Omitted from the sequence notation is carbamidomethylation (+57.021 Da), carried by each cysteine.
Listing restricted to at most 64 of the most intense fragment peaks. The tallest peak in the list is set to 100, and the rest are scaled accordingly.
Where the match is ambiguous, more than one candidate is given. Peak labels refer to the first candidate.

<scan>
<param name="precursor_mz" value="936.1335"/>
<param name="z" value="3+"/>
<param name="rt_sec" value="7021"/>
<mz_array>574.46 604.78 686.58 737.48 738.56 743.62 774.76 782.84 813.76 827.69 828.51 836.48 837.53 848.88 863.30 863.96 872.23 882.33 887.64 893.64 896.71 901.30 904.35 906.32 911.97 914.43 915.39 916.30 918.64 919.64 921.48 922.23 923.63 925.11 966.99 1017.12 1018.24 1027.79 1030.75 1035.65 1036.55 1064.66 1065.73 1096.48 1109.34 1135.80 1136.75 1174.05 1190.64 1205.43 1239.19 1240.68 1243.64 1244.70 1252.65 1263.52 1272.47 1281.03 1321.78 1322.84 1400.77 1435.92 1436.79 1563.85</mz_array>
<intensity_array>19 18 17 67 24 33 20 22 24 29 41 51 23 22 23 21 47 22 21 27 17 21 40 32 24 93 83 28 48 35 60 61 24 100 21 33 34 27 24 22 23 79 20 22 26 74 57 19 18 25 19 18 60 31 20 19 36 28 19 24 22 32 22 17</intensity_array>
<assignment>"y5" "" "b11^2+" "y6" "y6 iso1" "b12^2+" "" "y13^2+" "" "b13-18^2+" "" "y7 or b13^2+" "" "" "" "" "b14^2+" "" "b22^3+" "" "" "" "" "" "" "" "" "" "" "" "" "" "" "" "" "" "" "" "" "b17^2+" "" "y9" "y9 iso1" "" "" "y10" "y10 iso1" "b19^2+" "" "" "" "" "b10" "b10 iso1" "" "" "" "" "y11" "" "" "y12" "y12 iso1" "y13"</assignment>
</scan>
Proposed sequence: K[Carbamyl]GGYCRYTTIQNWANNVYNLVTK
Probability correct: 20%
Next best: [Carbamyl]-KGGYCRYTTIQNWANNVYNLVTK (confidence 10%)
Positional isomers that this scan does not fully resolve.
Precursor neutral mass: 2805.379 Da

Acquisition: Derived from Bacillus subtilis subsp. subtilis str. 168. Sample details: strain: 168 trp+; material: cells; extract: Lys-C digest; method: LTQ Orbitrap Elite, CID. How were the ions fragmented? By CID. Fragments were measured at unit resolution, so match them within 0.5 m/z.